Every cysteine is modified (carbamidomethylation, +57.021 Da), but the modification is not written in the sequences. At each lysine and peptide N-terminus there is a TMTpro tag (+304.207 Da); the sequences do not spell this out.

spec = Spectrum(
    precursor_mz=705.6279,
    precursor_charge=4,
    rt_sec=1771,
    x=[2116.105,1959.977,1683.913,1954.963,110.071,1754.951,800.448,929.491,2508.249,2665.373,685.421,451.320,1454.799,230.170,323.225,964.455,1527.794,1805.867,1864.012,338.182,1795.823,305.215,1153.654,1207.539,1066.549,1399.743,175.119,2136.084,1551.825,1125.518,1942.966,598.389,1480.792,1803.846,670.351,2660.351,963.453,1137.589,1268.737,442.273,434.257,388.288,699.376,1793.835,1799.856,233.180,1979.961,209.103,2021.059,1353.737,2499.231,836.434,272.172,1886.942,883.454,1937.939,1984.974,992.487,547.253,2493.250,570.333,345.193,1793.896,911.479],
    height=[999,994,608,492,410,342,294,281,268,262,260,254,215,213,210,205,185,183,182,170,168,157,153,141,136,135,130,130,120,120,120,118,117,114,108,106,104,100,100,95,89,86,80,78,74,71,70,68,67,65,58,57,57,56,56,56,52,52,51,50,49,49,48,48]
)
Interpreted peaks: y1 = 451.320, y2 = 598.389, y3 = 685.421, y4 = 800.448, y5 = 929.491, y6 = 1066.549, y7 = 1137.589, b1 = 442.273, b2 = 570.333, b3 = 699.376, b4 = 836.434, b5 = 1268.737, b7 = 1454.799, y5-H2O = 911.479, imm H = 110.071, whole tag = 305.215
Candidate: HQEHKGEIDAHEDSFK [confident]
Mods: only the fixed ones | Formula: C105[13C]21H194N28[15N]6O38 | Calculated mass: 2818.4820 Da | Precursor mass error: +0.2 ppm | Intensity explained: 24% | Bond coverage: 13 of 15 | Observed mass: 2818.482 Da

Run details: The sample analysed here came from Rattus norvegicus. Recorded for this sample: material: hippocampus; time: young adult (8 weeks old at start); tmt mix: ethanol gavage and water gavage rats; fraction: 18. Proteolysis: trypsin. Spectra were acquired on Q Exactive HF.